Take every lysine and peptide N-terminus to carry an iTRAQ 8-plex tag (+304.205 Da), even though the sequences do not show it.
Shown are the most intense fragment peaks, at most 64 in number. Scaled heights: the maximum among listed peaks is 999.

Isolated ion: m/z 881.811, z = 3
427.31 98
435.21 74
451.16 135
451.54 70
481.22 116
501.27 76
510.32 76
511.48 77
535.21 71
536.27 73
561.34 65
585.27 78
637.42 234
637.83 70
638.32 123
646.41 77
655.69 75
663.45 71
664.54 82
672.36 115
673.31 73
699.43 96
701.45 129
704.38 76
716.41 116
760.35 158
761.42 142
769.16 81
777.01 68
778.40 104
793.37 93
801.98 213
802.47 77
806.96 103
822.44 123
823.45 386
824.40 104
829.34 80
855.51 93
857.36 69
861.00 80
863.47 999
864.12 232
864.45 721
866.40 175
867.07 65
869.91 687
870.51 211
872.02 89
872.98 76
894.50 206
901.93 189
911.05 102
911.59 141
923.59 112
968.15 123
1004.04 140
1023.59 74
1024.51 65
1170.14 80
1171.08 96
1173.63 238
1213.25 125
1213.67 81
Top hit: INTQWLLTSGTTEAN[Deamidated]AWK (confidence 0.85)
PTMs: deamidation on N15
Chemical formula: C105[13C]14H187N29[15N]2O36
Bonds covered: 7 of 17
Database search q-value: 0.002
Protein match: Streptavidin (P22629)
Annotated peaks: 451.16 = y1, 637.42 = y2, 672.36 = b9-H2O++, 760.35 = b11++, 801.98 = b12-H2O++, 823.45 = y4, 824.40 = y4 iso1, 866.40 = b13-H2O++, 894.50 = y5, 901.93 = b14-H2O++, 911.05 = b14++, 1004.04 = b16++, 1023.59 = y6, 1173.63 = b7

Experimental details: The sample is from Homo sapiens. Digest: trypsin. MS instrument: Orbitrap Fusion ETD | fragmentation: CID. MS2 resolution: low (0.5 m/z tolerance).